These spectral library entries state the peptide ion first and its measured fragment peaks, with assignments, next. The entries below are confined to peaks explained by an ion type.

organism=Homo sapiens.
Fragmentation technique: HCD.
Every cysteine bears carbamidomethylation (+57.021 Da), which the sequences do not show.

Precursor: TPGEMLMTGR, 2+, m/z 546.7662
155.083: 13.01 internal-PG
159.078: 7.76 internal-TG
171.114: 34.30 a2
175.120: 6.00 y1
187.073: 5.42 internal-GE
199.109: 23.22 b2
232.142: 5.59 y2
233.095: 5.29 internal-MT
238.120: 7.32 b3-H2O
256.131: 12.67 b3
284.126: 26.44 internal-PGE
318.113: 5.01 internal-GEM
333.190: 17.63 y3
357.179: 5.74 a4
367.163: 4.47 b4-H2O
385.174: 15.91 b4
415.167: 11.17 internal-PGEM
464.232: 42.02 y4
487.236: 8.98 y9-H2O(2+)
496.242: 99.37 y9(2+)
498.202: 5.78 b5-H2O
528.254: 5.89 internal-PGEML
537.761: 12.38 precursor-H2O(2+)
577.317: 50.10 y5
611.292: 4.14 b6-H2O
708.358: 58.89 y6
837.401: 26.76 y7
894.422: 100.00 y8
991.476: 11.85 y9
Certainty: confident

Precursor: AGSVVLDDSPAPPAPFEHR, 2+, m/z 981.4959
175.120: 15.58 y1
216.100: 7.30 b3
287.174: 8.81 a4
297.158: 22.24 b4-H2O
312.179: 17.44 y2
315.168: 20.75 b4
386.245: 11.98 a5
396.227: 15.44 b5-H2O
414.236: 21.14 b5
509.311: 8.39 b6-H2O
527.323: 6.01 b6
642.350: 8.77 b7
685.348: 40.75 y5
757.378: 8.14 b8
774.881: 6.62 y14(2+)
775.381: 7.54 y14(2+) 13C
826.397: 7.03 b9-H2O
844.408: 8.93 b9
853.434: 16.88 y7
950.490: 100.00 y8
972.486: 6.77 precursor-H2O(2+)
972.982: 12.67 precursor-NH3(2+)
1012.500: 8.33 b11
1021.535: 7.24 y9
1118.582: 62.35 y10
1205.619: 32.64 y11
1320.643: 19.75 y12
1435.666: 19.73 y13
1436.678: 21.44 y13 13C
1548.745: 16.98 y14
Certainty: confident